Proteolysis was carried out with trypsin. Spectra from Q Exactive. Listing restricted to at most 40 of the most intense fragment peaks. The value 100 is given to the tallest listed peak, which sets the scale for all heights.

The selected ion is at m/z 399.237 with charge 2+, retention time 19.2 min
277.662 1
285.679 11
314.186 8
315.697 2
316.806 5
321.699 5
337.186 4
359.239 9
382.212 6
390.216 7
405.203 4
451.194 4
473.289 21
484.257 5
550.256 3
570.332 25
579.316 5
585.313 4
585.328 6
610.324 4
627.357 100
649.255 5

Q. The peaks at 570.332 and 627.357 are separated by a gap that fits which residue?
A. The gap equals 57.025 and corresponds to glycine (G), which has a residue mass of 57.021.

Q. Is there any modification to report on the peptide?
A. No, there is none to report.

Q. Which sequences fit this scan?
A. GLGPNIAR - very high, 98%

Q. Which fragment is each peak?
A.
627.357: y6
570.332: y5
473.289: y4
359.239: y3
314.186: y6(2+)
610.324: y6-NH3

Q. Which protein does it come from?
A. Uncharacterized protein (CHLRE_06g278750v5, A8J1X0), residues 173 to 180.

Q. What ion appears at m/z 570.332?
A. The signal at m/z 570.332 is annotated y5: the last 5 residues (PNIAR), charge 1+.